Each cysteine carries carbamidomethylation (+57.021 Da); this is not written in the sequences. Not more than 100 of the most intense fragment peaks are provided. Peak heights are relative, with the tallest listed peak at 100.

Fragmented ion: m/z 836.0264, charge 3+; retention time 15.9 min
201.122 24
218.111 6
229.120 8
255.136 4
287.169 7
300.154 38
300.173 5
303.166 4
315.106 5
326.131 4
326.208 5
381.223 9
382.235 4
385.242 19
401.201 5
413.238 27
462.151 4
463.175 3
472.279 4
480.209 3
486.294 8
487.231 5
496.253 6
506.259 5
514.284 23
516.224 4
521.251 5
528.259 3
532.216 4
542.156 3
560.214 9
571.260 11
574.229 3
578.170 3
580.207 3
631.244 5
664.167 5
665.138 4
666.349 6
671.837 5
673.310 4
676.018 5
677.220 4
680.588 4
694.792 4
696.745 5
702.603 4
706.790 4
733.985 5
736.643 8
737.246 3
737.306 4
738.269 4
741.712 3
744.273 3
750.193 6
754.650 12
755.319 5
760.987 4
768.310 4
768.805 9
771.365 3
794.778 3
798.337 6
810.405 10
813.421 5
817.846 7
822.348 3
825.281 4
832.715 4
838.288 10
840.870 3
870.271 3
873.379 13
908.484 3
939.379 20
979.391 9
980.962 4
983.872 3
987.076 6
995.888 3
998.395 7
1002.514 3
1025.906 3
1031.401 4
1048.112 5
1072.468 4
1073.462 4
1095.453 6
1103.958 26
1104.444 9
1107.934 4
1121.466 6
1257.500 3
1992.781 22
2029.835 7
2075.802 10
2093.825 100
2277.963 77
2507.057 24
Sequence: DIAITDDEVMM(ox)DSDEGSGLDPHK
Conf.: about even, 55%
Could also be: DIAITDDEVM(ox)MDSDEGSGLDPHK, about even, 45%
Positional isomers that this scan does not fully resolve.
Protein's organism: Saccharomyces cerevisiae; Neutral mass: 2505.057 Da
Labelled peaks (best match):
* 201.122 = a2
* 229.120 = b2
* 300.154 = b3
* 381.223 = y3
* 385.242 = a4
* 401.201 = internal-AITD
* 413.238 = b4
* 486.294 = a5
* 496.253 = y4
* 514.284 = b5
* 571.260 = y11++
* 666.349 = y6
* 810.405 = y8
* 873.379 = b8
* 939.379 = y17++
* 1095.453 = y20-NH3++
* 1103.958 = y20++
* 1992.781 = y18
* 2029.835 = y19-CH4SO
* 2075.802 = y19-H2O
* 2093.825 = y19
* 2277.963 = y21

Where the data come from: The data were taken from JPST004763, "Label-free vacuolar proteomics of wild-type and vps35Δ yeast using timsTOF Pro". Species: Saccharomyces cerevisiae. Conditions of this sample: strain: BY4741; material: isolated vacuoles; genotype: vps35 deletion; time: stationary phase. The peptides result from digestion with trypsin. Data were collected on timsTOF Pro.